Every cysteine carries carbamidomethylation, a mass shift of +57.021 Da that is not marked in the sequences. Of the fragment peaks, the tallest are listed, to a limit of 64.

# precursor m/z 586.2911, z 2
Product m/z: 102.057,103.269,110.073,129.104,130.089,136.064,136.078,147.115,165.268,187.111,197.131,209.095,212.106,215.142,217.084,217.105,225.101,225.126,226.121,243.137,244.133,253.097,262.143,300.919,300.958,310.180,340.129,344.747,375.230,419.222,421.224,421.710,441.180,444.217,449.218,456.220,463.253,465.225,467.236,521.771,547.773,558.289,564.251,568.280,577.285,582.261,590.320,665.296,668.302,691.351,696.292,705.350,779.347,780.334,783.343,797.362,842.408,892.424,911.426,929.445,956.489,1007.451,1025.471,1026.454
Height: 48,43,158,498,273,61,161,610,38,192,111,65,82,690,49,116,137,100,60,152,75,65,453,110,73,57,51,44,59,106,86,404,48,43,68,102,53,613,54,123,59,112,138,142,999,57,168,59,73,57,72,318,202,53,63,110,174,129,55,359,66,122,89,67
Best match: ELSHDTNLDK (confidence 99%)
Modifications: none; Formula: C48H78N14O20; Precursor mass error: +13.6 ppm; Explained intensity: 78%; Cleavages seen: 8 of 9; Protein match: MarR family transcriptional regulator (CKN69_10090, A0A7Z8CZ27); Protein positions: 54-63; Protein's organism: Carnobacterium divergens; Stretches of unproven order: T6-N7
Fragment annotation:
  147.115 y1 +K
  262.143 y2 +D
  375.230 y3 +L
  590.320 y5 +TN
  705.350 y6 +D
  842.408 y7 +H
  421.710 y7^2
  929.445 y8 +S
  465.225 y8^2
  521.771 y9^2 +L
  243.137 b2 +EL
  467.236 b4 +SH
  582.261 b5 +D
  797.362 b7 +TN
  1025.471 b9 +LD
  129.104 y1-H2O
  130.089 y1-NH3
  244.133 y2-H2O
  911.426 y8-H2O
  456.220 y8-H2O^2
  225.126 b2-H2O
  449.218 b4-H2O
  564.251 b5-H2O
  665.296 b6-H2O
  779.347 b7-H2O
  780.334 b7-NH3
  892.424 b8-H2O
  1007.451 b9-H2O
  102.057 a1
  215.142 a2
  577.285 prec-H2O^2
  217.084 internal DT
  225.101 internal SH
  253.097 internal HD
  340.129 internal SHD
  441.180 internal SHDT
  444.217 internal DTNL
  110.073 imm H

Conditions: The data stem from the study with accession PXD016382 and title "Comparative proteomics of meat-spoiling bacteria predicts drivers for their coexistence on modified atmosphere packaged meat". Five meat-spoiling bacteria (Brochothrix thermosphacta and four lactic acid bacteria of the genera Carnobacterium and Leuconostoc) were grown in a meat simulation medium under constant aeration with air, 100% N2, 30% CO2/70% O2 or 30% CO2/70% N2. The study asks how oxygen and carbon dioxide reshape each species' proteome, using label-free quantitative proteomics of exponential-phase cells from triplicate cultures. Protease: trypsin. Acquired on Q Exactive HF-X with HCD.